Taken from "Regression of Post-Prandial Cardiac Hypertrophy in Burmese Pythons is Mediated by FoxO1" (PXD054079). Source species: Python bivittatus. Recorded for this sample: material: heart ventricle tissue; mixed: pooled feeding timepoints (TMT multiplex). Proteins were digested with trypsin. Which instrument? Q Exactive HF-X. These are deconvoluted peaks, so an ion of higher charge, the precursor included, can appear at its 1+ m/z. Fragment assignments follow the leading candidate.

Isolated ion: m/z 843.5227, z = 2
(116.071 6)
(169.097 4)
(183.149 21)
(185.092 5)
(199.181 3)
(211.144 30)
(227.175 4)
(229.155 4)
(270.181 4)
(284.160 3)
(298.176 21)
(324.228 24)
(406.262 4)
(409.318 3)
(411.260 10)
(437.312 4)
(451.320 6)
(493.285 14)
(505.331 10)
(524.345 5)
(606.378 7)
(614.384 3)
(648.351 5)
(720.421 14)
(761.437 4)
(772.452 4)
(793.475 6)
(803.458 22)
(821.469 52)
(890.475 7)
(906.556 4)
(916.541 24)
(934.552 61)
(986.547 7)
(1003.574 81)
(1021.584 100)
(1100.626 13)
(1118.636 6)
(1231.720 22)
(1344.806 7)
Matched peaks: y1+ at 116.071, internal-SP at 185.092, internal-LL-CO at 199.181, y2-H2O+ at 211.144, internal-LL at 227.175, y2+ at 229.155, internal-ISP at 298.176, y3-H2O+ at 324.228, b1+ at 406.262, internal-ISPL at 411.260, y4-H2O+ at 437.312, b2+ at 505.331, b3+ at 606.378, b4+ at 720.421, a5+ at 793.475, b5-H2O+ at 803.458, b5+ at 821.469, a6+ at 906.556, b6-H2O+ at 916.541, b6+ at 934.552, b7-H2O+ at 1003.574, b7+ at 1021.584, b8-H2O+ at 1100.626, b8+ at 1118.636, b9+ at 1231.720, b10+ at 1344.806
Proposed peptides:
1. (tmtpro)-TVTNTISPLLLIP | very high
PTMs: a TMTpro tag on the N-terminus | Molecular formula: C72[13C]7H137N15[15N]2O22 | Calculated mass: 1685.0300 Da | Mass error: +0.5 ppm | Share of listed intensity explained: 86% | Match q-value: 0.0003 | Source protein: Arachidonate 5-lipoxygenase-activating protein (ALOX5AP, A0A9F2MXV9) | Location: 149-161 | Neutral mass: 1685.031 Da